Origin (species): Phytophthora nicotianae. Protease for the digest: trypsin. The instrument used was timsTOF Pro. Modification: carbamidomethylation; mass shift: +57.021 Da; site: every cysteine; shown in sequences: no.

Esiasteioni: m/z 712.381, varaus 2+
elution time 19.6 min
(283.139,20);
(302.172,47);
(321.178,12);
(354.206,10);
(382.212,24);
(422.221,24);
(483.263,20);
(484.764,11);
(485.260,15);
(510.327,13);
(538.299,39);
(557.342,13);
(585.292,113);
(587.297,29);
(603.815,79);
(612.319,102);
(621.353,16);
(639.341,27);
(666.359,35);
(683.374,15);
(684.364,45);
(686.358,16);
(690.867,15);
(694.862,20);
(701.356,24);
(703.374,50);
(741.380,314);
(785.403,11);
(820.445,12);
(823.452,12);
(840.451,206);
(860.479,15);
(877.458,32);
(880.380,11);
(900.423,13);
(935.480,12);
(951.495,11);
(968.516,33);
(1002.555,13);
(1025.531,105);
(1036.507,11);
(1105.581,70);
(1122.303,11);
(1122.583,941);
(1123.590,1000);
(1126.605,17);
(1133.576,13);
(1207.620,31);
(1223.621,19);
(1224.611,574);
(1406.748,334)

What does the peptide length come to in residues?
14 residues.

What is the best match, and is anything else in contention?
#1 SLTPGQVGVYTSSK: 99%

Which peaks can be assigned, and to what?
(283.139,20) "int(PGQ)";
(302.172,47) "b3";
(321.178,12) "y3";
(354.206,10) "?";
(382.212,24) "int(PGQV)";
(422.221,24) "y4";
(483.263,20) "?";
(484.764,11) "?";
(485.260,15) "?";
(510.327,13) "?";
(538.299,39) "int(PGQVGV)";
(557.342,13) "?";
(585.292,113) "y5";
(587.297,29) "?";
(603.815,79) "?";
(612.319,102) "y12^2";
(621.353,16) "?";
(639.341,27) "?";
(666.359,35) "?";
(683.374,15) "b7";
(684.364,45) "y6";
(686.358,16) "?";
(690.867,15) "?";
(694.862,20) "?";
(701.356,24) "?";
(703.374,50) "prec-H2O^2";
(741.380,314) "y7";
(785.403,11) "?";
(820.445,12) "?";
(823.452,12) "?";
(840.451,206) "y8";
(860.479,15) "?";
(877.458,32) "?";
(880.380,11) "?";
(900.423,13) "?";
(935.480,12) "?";
(951.495,11) "?";
(968.516,33) "y9";
(1002.555,13) "?";
(1025.531,105) "y10";
(1036.507,11) "?";
(1105.581,70) "?";
(1122.303,11) "?";
(1122.583,941) "y11";
(1123.590,1000) "y11 M+1";
(1126.605,17) "?";
(1133.576,13) "?";
(1207.620,31) "?";
(1223.621,19) "y12";
(1224.611,574) "?";
(1406.748,334) "?"

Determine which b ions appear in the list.
b3 and b7.

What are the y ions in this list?
y3, y4, y5, y6, y7, y8, y9, y10, y11 and y12.